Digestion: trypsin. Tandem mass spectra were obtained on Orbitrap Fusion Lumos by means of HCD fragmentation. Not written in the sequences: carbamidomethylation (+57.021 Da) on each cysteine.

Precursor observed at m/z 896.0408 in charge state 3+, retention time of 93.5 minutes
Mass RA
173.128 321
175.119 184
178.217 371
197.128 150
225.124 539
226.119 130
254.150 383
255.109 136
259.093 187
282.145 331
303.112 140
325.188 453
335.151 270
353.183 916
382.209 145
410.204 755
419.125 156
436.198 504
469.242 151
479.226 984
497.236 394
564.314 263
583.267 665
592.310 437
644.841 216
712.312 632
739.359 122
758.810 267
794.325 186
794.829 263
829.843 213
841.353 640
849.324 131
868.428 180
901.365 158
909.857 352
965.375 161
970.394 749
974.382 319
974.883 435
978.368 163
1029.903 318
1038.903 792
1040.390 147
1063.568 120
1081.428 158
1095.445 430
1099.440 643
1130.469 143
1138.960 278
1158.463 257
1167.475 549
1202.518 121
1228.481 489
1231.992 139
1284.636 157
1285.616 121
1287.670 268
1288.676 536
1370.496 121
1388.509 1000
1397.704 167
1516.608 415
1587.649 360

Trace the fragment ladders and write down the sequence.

A neutral mass of 2685.101 Da follows from the precursor at m/z 896.0408 with charge 3+.

Reading from the C-terminal end, the y series starts at water plus a proton (19.018):
y1 175.119: +156.101 = R
y2 335.151: +160.032 = C(+57.02)
y3 436.198: +101.047 = T
y4 583.267: +147.069 = F
y5 712.312: +129.045 = E
y6 841.353: +129.041 = E
y7 970.394: +129.041 = E
y8 1099.440: +129.046 = E
y9 1228.481: +129.041 = E
y10 1388.509: +160.028 = C(+57.02)
y11 1516.608: +128.099 = K
Beyond the last y ion, up to the whole peptide (MH+): 1169.50 = a gap of unknown composition

Series: b; read from: N-terminus; start: a proton (1.007):
b 225.124: +224.117 = a gap of unknown composition
b 282.145: +57.021 = G
b 353.183: +71.038 = A
b 410.204: +57.021 = G
b 497.236: +87.032 = S
b 739.359: +242.123 = perhaps E + L/I, or K + N (order unknown)

The complement of y 1516.608 lies 431.15 from b 739.359: a gap of unknown composition

These singly charged ions give only part of the sequence: [224.117 Da]GAGS[242.123 Da][431.15 Da]KCEEEEEFTCR.

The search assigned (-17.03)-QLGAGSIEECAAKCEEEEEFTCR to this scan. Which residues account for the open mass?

Gap 224.117 -> (-17.03)-QL (224.116)
Gap 242.123 -> IE (242.127)
Gap 431.15 -> EC(+57.02)AA (431.147)
Peptide mass: 2685.099 Da (calculated).

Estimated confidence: 99%
Fragment ions:
y1	175.119
a2	197.128
b2	225.124
a3	254.150
int. EE	259.093
b3	282.145
int. CAA	303.112
a4	325.188
y2	335.151
b4	353.183
a5	382.209
b5	410.204
int. EEC	419.125
y3	436.198
a6	469.242
b6-H2O	479.226
b6	497.236
y4	583.267
b7-H2O	592.310
y5	712.312
b8	739.359
y11^2+	758.810
y12^2+	794.325
y12^2+ iso1	794.829
y13^2+	829.843
y6	841.353
y14^2+	909.857
y15-H2O^2+	965.375
y7	970.394
y15^2+	974.382
y15^2+ iso1	974.883
y16-H2O^2+	1029.903
y16^2+	1038.903
y8-H2O	1081.428
y17^2+	1095.445
y8	1099.440
y18^2+	1138.960
y19-H2O^2+	1158.463
y19^2+	1167.475
y9	1228.481
y10-H2O	1370.496
y10	1388.509
y11	1516.608